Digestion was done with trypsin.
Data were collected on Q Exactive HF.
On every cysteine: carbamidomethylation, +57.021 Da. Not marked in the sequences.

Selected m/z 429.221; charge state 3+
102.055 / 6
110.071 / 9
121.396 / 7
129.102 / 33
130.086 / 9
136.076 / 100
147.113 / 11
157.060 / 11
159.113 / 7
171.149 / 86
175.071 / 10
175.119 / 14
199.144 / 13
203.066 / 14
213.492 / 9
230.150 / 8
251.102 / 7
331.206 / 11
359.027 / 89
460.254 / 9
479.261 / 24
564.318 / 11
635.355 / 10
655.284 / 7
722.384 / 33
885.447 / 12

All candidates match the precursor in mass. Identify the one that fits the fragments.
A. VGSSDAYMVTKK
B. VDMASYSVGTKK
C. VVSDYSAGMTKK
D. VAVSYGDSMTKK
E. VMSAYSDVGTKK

C, that is, VVSDYSAGMTKK.

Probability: 99%
Ions assigned:
129.102 y1-H2O
130.086 y1-NH3
136.076 Imm-Y
147.113 y1
171.149 a2
175.071 int. SD-CO
199.144 b2
203.066 int. SD
230.150 int. TK
251.102 int. YS
564.318 y5
635.355 y6
722.384 y7
885.447 y8